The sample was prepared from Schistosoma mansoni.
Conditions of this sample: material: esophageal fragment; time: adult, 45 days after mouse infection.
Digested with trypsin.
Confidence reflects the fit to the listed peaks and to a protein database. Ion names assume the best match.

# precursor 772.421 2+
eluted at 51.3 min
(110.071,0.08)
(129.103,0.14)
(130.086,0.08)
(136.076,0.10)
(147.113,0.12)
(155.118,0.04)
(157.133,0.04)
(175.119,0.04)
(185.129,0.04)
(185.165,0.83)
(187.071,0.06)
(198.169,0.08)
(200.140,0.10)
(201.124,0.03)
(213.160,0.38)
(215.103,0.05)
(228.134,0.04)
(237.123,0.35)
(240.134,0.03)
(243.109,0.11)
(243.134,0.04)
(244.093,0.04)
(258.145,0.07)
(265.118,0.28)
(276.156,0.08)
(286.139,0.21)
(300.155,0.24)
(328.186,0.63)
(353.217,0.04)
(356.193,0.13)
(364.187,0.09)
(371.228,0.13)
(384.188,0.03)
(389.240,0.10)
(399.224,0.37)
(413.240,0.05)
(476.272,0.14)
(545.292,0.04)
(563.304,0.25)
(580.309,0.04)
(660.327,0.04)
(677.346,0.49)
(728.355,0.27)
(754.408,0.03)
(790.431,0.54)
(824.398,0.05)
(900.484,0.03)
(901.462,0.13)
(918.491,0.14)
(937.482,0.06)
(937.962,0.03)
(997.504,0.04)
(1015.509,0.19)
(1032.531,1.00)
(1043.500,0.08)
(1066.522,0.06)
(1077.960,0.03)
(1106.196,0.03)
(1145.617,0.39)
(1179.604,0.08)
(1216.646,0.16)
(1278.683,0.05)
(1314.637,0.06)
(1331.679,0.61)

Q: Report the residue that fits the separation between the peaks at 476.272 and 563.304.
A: Observed difference: 87.032. Matching residue: serine (S). Residue mass: 87.032.

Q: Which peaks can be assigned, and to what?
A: 129.103: y1-H2O; 130.086: y1-NH3; 147.113: y1; 157.133: int AI-CO; 185.129: int AI; 185.165: a2; 187.071: int DA; 200.140: int IN-CO; 201.124: int SL; 213.160: b2; 215.103: int VD; 228.134: int IN; 243.109: int NQ; 243.134: int LE; 258.145: y2-H2O; 276.156: y2; 286.139: int VDA; 300.155: int DAI; 328.186: b3; 356.193: int INQ; 371.228: y3-H2O; 389.240: y3; 399.224: b4; 476.272: y4; 545.292: y5-H2O; 563.304: y5; 677.346: y6; 754.408: b7; 790.431: y7; 900.484: y8-H2O; 901.462: y8-NH3; 918.491: y8; 1015.509: y9-NH3; 1032.531: y9; 1145.617: y10; 1216.646: y11; 1331.679: y12

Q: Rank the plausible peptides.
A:
1) IVDAINQLNSSLEK [0.99]